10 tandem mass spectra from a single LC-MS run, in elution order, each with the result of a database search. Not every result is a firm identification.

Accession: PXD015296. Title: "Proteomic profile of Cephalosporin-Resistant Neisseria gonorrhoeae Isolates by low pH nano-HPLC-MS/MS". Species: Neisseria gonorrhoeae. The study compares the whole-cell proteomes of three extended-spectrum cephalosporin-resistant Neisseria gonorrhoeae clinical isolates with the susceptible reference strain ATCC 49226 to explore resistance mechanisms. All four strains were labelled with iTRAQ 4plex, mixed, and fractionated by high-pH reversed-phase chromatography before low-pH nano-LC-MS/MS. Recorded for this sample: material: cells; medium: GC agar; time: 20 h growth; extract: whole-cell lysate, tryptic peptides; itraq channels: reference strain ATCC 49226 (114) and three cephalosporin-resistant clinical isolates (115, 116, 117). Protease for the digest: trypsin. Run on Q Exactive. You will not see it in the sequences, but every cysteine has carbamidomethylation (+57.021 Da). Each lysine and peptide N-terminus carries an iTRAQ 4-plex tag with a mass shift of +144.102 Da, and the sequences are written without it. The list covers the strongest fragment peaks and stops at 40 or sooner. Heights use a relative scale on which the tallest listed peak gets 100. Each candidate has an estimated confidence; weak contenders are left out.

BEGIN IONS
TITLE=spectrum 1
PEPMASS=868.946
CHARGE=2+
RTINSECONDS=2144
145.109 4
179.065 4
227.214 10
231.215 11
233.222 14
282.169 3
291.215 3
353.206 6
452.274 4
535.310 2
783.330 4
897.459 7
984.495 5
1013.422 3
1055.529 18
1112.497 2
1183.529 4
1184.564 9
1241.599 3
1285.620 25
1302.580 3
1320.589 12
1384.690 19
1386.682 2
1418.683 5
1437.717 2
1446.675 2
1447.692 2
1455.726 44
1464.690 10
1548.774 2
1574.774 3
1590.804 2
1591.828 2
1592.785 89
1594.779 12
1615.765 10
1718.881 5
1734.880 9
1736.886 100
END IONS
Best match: not identified

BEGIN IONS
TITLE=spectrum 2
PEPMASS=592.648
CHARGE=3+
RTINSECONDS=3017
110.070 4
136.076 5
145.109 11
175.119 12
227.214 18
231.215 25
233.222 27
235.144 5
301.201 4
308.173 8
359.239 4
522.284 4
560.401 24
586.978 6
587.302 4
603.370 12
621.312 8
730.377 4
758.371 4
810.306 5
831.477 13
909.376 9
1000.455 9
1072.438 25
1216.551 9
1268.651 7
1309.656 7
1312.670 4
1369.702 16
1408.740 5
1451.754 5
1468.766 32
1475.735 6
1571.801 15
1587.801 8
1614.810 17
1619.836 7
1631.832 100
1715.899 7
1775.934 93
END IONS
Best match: YVTAGMNPTDLKR with a sodium ion in place of a proton (+21.982 Da) (unlocalised) (40%)
Ions assigned: imm(Y) = 136.076, tag ion = 145.109, y1 = 175.119, b1 = 308.173, y3 = 560.401, parent-NH3(3+) = 586.978, b10 = 1216.551, y10 = 1268.651, y11 = 1369.702, y12-NH3 = 1451.754, y12 = 1468.766, parent = 1775.934

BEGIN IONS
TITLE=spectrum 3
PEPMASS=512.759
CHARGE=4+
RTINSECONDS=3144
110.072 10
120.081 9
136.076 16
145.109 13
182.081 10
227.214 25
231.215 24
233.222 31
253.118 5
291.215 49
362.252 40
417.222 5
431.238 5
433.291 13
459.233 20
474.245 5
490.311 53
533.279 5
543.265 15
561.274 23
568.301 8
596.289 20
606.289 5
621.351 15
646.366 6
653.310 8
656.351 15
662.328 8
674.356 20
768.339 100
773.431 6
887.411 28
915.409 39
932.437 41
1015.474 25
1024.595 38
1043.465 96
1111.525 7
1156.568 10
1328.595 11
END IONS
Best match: NAEHGDFQIN[Deamidated]GVMGAAK (90%)
Modifications: deamidation on N10
Share of listed intensity explained: 63%
Protein: Arginine--tRNA ligase (argS, Q5F835)
Taxon: Neisseria gonorrhoeae
Residues the ladder does not order: N1-E3, I9-G11
Ions assigned: imm(H) = 110.072, imm(F) = 120.081, tag ion = 145.109, y1 = 291.215, y2 = 362.252, a3 = 431.238, y3 = 433.291, b3 = 459.233, y4 = 490.311, b4 = 596.289, y5 = 621.351, b5 = 653.310, b6 = 768.339, a7 = 887.411, b7 = 915.409, a8 = 1015.474, b8 = 1043.465, b11 = 1328.595

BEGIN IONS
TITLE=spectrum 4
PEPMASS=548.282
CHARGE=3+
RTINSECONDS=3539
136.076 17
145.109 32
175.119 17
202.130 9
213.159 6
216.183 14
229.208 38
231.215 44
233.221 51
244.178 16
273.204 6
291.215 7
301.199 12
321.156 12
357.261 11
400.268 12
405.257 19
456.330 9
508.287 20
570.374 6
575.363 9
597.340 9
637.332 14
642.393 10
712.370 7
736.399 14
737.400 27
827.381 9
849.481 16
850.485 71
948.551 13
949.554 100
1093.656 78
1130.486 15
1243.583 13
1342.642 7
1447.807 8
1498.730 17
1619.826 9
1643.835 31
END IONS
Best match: GVVLGMDDDGIGGK + a sodium ion in place of a proton (+21.982 Da) (site open) (40%)
Ions assigned: tag ion = 145.109, b1 = 202.130, a2 = 273.204, y1 = 291.215, b2 = 301.199, b3 = 400.268, y3 = 405.257, b5 = 570.374, y5 = 575.363, y10 = 1130.486, y11 = 1243.583, y12 = 1342.642

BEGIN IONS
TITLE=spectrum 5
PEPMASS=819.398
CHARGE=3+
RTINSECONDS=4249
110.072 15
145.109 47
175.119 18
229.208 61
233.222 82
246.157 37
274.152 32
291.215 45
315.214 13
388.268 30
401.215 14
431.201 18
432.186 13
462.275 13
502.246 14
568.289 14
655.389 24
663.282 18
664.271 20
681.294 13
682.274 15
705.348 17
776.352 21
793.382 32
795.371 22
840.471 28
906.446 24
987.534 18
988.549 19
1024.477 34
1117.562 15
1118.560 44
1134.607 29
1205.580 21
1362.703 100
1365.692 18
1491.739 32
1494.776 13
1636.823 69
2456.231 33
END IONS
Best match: GNDYSILNTESPN[Deamidated]LTYQPER (45%) / GN[Deamidated]DYSILNTESPNLTYQPER (15%) / GNDYSILNTESPNLTYQPER with an M+1 precursor (10%)
Ions assigned (best match): tag ion = 145.109, y1 = 175.119, y3 = 401.215, b3 = 431.201, y8-H2O(2+) = 502.246, b5-H2O = 663.282, b5-NH3 = 664.271, b5 = 681.294, y6-NH3 = 776.352, y6 = 793.382, y10 = 1205.580

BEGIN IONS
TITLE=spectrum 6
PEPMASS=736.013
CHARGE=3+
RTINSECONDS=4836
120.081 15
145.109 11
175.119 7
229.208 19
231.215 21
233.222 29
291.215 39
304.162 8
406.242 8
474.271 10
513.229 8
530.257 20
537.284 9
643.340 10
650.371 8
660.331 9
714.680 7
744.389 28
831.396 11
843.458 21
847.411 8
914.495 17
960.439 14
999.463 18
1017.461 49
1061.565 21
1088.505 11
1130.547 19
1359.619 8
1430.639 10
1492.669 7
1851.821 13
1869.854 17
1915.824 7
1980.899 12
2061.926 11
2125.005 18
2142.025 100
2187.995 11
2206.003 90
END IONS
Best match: none found

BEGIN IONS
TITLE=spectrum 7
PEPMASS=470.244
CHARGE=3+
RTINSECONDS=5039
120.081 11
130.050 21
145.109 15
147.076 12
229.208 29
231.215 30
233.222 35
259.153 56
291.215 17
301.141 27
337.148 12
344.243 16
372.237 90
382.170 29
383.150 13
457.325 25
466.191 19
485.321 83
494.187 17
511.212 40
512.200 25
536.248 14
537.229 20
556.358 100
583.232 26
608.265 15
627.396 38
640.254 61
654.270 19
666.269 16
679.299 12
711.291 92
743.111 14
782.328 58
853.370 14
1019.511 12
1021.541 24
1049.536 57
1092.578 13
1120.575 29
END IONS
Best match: NLLAAAAEEAAAQ plus a sodium ion in place of a proton (+21.982 Da), site not determined (90%)
Protein: Small ribosomal subunit protein bS6 (rpsF, A0AB74EEX9)
Taxon: Neisseria gonorrhoeae
Ions assigned: y1-NH3 = 130.050, tag ion = 145.109, y1 = 147.076, b1 = 259.153, a2 = 344.243, b2 = 372.237, a3 = 457.325, b3 = 485.321, b4 = 556.358, b5 = 627.396, y6 = 640.254, y7 = 711.291, y8 = 782.328, y9 = 853.370, a9 = 1021.541, b9 = 1049.536, a10 = 1092.578, b10 = 1120.575

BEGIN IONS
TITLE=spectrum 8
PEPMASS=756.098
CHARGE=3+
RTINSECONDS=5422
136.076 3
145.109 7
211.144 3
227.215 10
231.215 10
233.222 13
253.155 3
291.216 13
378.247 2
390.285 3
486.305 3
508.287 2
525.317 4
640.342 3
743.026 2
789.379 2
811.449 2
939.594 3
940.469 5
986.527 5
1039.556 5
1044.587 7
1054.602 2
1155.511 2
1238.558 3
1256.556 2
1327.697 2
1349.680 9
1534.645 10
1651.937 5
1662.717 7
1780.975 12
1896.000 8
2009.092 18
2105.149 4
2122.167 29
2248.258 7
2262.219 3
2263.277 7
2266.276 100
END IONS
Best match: IIDEGGLVRDDIIIGMVK with a sodium ion in place of a proton (+21.982 Da); the site is not settled (40%)
Ions assigned: tag ion = 145.109, y1 = 291.216, y2 = 390.285, b3 = 486.305, y8 = 1054.602, b11 = 1349.680, y14 = 1651.937, y15 = 1780.975, y16 = 1896.000, y17 = 2009.092, parent = 2266.276

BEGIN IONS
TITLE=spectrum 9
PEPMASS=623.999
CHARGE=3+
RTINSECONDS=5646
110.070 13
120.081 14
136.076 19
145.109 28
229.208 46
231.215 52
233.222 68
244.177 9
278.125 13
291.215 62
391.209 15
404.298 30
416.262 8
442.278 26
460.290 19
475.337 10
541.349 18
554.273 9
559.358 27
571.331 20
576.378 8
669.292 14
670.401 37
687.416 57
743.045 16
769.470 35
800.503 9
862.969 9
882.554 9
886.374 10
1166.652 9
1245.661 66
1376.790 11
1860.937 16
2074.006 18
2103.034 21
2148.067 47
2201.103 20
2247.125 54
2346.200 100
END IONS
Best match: ITTVQLAIDYINAHN[Ammonia-loss]G (20%) / ITTVQLAIDYIN[Ammonia-loss]AHNG (15%)
Ions assigned (best match): imm(H) = 110.070, imm(Y) = 136.076, tag ion = 145.109, b3-H2O = 442.278, b3 = 460.290, b4-H2O = 541.349, b4 = 559.358, b5-NH3 = 670.401, b5 = 687.416, b6 = 800.503, y8 = 886.374

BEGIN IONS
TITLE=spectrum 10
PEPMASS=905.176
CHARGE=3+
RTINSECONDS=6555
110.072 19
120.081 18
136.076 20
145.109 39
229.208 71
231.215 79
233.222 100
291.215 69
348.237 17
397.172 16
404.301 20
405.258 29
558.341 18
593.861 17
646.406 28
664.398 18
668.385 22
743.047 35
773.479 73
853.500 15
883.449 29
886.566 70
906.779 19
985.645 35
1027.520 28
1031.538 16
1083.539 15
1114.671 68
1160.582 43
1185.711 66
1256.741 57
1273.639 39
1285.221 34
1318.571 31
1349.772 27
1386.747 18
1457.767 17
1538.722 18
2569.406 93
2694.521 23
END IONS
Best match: KLGGEIVEAAAILEFTDLQGGK with a sodium ion in place of a proton (+21.982 Da); the site is not settled (90%)
Protein: Adenine phosphoribosyltransferase (apt, Q5F774)
Taxon: Neisseria gonorrhoeae
Ions assigned: imm(F) = 120.081, tag ion = 145.109, y1 = 291.215, y2 = 348.237, y3 = 405.258, y5 = 646.406, b11(2+) = 664.398, b5 = 773.479, b6 = 886.566, b7 = 985.645, b8 = 1114.671, y9 = 1160.582, b9 = 1185.711, b10 = 1256.741, y10 = 1273.639, y11 = 1386.747, y12 = 1457.767